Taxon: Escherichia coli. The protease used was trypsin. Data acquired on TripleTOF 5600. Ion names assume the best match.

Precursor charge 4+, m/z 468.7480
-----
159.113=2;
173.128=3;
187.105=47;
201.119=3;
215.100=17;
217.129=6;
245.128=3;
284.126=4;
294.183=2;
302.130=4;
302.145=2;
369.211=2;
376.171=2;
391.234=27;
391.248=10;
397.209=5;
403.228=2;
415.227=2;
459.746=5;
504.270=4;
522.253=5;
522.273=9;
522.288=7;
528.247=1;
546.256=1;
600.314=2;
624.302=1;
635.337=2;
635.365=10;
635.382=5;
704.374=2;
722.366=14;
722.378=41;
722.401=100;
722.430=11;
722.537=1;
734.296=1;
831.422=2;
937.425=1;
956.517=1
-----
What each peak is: 722.378 (y13++); 522.273 (y9++); 504.270 (y4+); 403.228 (y3+)
Candidate sequences:
1. DITVVMVAPKC[Carbamidomethyl]PGTEVR, strong
Formula: C80H138N22O25S2
Explained intensity: 15%
Cleavages seen: 4 of 16
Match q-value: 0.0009
Species: Escherichia coli
Observed mass: 1870.963 Da
Order taken from the database: D1-V4, V5-A8, P9-G13, E15-R17